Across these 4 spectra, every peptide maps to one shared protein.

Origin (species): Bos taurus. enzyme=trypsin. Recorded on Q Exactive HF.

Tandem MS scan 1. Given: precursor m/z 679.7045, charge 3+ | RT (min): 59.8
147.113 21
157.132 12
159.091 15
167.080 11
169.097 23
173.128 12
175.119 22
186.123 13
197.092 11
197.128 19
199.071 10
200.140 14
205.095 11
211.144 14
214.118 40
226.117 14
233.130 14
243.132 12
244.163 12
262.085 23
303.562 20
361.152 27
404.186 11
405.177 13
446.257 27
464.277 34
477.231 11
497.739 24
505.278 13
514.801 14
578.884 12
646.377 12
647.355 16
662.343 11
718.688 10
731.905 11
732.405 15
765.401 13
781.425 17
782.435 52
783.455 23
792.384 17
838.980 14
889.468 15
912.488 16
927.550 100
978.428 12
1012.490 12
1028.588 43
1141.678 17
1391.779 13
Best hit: VNM(ox)ITASYITPALKELEK 99%
Annotated peaks: y1 = 147.113, y5 = 646.377, y8 = 927.550, y8^2+ = 464.277, y9 = 1028.588, y9^2+ = 514.801, y10 = 1141.678, y12 = 1391.779, y13^2+ = 731.905, y14^2+ = 782.435, y15^2+ = 838.980, y16^2+ = 912.488, b2 = 214.118, b3 = 361.152, b2-17 = 197.092, a2 = 186.123, internal PA = 169.097, internal EL = 243.132, internal NM(ox) = 262.085, y13^2+ M+1 = 732.405

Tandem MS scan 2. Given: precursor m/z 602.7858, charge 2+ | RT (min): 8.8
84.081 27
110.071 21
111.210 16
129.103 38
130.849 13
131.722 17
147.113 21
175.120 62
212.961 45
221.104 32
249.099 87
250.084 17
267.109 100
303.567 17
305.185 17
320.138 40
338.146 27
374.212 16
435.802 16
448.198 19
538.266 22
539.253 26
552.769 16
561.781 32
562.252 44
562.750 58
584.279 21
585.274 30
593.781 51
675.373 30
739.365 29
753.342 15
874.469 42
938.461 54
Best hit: EHAQSLSM(ox)GTK 99%
Annotated peaks: y1 = 147.113, y3 = 305.185, y5 = 539.253, y7 = 739.365, y9 = 938.461, y10^2+ = 538.266, b2 = 267.109, b3 = 338.146, y1-18 = 129.103, b2-18 = 249.099, b3-18 = 320.138, b4-18 = 448.198, precursor-18^2+ = 593.781, immonium K-17 = 84.081, immonium H = 110.071

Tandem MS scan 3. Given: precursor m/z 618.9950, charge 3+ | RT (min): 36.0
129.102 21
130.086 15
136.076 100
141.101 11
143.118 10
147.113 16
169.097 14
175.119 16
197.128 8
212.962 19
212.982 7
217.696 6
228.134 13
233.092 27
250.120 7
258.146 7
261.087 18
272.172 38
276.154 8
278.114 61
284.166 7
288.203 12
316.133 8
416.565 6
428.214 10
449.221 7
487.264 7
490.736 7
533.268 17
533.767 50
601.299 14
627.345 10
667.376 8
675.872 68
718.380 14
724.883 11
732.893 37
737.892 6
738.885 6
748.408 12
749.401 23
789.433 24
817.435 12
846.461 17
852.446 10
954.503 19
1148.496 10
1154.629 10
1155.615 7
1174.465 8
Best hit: YNINPVSLHVGKQEEK 99%
Annotated peaks: y1 = 147.113, y2 = 276.154, y6 = 718.380, y7 = 817.435, y8 = 954.503, y10 = 1154.629, y11^2+ = 627.345, y12^2+ = 675.872, y13^2+ = 732.893, y14^2+ = 789.433, y15^2+ = 846.461, b2 = 278.114, y1-18 = 129.102, y1-17 = 130.086, y2-18 = 258.146, b2-17 = 261.087, a2 = 250.120, internal PV = 197.128, internal NI = 228.134, immonium Y = 136.076

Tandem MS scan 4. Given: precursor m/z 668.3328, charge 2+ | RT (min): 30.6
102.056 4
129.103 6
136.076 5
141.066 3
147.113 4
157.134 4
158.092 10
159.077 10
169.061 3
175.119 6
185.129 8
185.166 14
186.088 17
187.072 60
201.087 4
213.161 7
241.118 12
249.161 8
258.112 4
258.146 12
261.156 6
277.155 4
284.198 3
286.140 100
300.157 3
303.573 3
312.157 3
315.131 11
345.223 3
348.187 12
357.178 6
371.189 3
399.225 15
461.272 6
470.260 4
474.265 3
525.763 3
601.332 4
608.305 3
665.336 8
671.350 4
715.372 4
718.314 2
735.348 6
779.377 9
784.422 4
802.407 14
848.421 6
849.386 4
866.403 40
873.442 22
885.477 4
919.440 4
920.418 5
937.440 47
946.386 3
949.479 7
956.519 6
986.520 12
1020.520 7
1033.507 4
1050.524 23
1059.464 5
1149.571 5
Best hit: DAVIASNGM(ox)LSNK 99%
Annotated peaks: y1 = 147.113, y2 = 261.156, y3 = 348.187, y4 = 461.272, y5 = 608.305, y7 = 779.377, y8 = 866.403, y9 = 937.440, y10 = 1050.524, y10^2+ = 525.763, b2 = 187.072, b3 = 286.140, b4 = 399.225, b5 = 470.260, y1-18 = 129.103, y6-64 = 601.332, y7-64 = 715.372, y8-64 = 802.407, y9-64 = 873.442, y9-17 = 920.418, y10-64 = 986.520, y10-17 = 1033.507, b2-18 = 169.061, a2 = 159.077, a3 = 258.146, internal IA-28 = 157.134, internal IA = 185.129, internal VI-28 = 185.166, internal VI = 213.161, internal AVI = 284.198
Probable second peptide in the scan: NAEATLNM(ox)EGLR, 2+, precursor 667.82. Ions: y1 = 175.119, b2 = 186.088, b3 = 315.131, y3 = 345.223, y4 = 474.265, y6 = 735.348, y8 = 949.479, y9 = 1020.520

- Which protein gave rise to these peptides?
  Alpha-aminoadipic semialdehyde synthase, mitochondrial (AASS, A8E657).

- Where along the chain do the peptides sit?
  DAVIASNGMLSNK (446-458), EHAQSLSMGTK (470-480), YNINPVSLHVGKQEEK (524-539), VNMITASYITPALKELEK (571-588).

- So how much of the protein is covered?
  Coverage = 58/926 residues = 6%.